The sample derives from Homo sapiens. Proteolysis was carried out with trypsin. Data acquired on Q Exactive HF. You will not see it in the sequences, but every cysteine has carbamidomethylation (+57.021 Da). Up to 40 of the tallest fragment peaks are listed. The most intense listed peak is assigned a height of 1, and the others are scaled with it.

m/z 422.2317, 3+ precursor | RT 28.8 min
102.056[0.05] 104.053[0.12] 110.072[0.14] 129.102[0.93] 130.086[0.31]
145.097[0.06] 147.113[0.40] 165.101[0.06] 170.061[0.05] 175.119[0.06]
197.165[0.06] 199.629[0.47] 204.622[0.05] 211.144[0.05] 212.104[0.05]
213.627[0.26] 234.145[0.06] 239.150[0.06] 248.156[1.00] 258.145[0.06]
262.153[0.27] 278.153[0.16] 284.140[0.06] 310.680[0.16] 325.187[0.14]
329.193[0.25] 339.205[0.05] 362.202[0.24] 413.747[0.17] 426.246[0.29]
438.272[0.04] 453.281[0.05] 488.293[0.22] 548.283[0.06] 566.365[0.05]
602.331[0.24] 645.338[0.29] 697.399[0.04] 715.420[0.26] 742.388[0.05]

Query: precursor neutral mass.
Applying (m/z − 1.00728) × 3 yields 1263.673 Da.

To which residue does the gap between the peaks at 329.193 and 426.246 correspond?
The gap comes to 97.053. The residue that fits is proline (P), residue mass 97.053.

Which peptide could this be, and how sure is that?
TARPPPPWSQK
Est. probability: 0.99
Lower-ranked matches: none

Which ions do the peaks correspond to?
* 147.113 = y1
* 362.202 = y3
* 548.283 = y4
* 645.338 = y5
* 742.388 = y6
* 329.193 = b3
* 165.101 = b3(2+)
* 426.246 = b4
* 213.627 = b4(2+)
* 262.153 = b5(2+)
* 310.680 = b6(2+)
* 129.102 = y1-H2O
* 130.086 = y1-NH3
* 258.145 = y2-NH3
* 204.622 = b4-H2O(2+)
* 145.097 = a2
* 284.140 = internal-PW

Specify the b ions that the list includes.
b3, b4, b5 and b6.

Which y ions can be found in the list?
y1, y3, y4, y5 and y6.